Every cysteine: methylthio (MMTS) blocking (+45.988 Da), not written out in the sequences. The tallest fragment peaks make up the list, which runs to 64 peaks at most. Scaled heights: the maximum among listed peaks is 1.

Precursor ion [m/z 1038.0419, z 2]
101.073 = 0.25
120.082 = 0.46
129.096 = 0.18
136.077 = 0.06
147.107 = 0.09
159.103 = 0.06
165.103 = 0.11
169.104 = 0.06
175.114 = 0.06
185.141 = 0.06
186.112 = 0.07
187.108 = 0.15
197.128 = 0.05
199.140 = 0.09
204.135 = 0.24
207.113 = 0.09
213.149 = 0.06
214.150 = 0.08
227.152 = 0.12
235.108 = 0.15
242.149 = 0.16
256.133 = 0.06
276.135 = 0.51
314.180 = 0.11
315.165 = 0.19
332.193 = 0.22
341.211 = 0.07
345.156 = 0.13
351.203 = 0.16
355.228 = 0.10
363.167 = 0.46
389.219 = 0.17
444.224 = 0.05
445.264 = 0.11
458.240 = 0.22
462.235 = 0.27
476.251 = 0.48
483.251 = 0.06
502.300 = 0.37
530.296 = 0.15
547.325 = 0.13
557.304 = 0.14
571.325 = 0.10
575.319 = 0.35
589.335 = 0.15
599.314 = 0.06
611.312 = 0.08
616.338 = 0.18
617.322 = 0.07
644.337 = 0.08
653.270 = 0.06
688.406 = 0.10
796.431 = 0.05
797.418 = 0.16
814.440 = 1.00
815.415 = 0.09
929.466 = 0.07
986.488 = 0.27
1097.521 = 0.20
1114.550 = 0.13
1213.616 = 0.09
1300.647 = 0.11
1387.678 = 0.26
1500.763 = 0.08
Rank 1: VSFQLISSVQGDPTNGLQGK (confidence 0.99)
Formula: C90H147N25O31
Bonds covered: 14 of 19
Precursor neutral mass: 2074.069 Da
Order taken from the database: V1-S2, F3-Q4, P13-T14, G16-L17, G19-K20
Explained peaks:
mz,ion
120.082,imm. F
187.108,b2
204.135,y2
207.113,int SF-CO
235.108,int SF
242.149,int QL
276.135,int FQ
314.180,y3-H2O
315.165,y3-NH3
332.193,y3
345.156,int SFQ-H2O
363.167,int SFQ
389.219,int FQL
444.224,b4-H2O
462.235,b4
476.251,int SFQL
502.300,y5
547.325,a5
557.304,b5-H2O
575.319,b5
599.314,y6-NH3
611.312,int PTNGLQ
616.338,y6
688.406,b6
796.431,y8-H2O
797.418,y8-NH3
814.440,y8
929.466,y9
986.488,y10
1097.521,y11-NH3
1114.550,y11
1213.616,y12
1300.647,y13
1387.678,y14
1500.763,y15

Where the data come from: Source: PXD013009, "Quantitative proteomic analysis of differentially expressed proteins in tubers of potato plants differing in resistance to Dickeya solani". The sample material stems from Solanum tuberosum. The digesting enzyme was trypsin. The instrument was Q Exactive.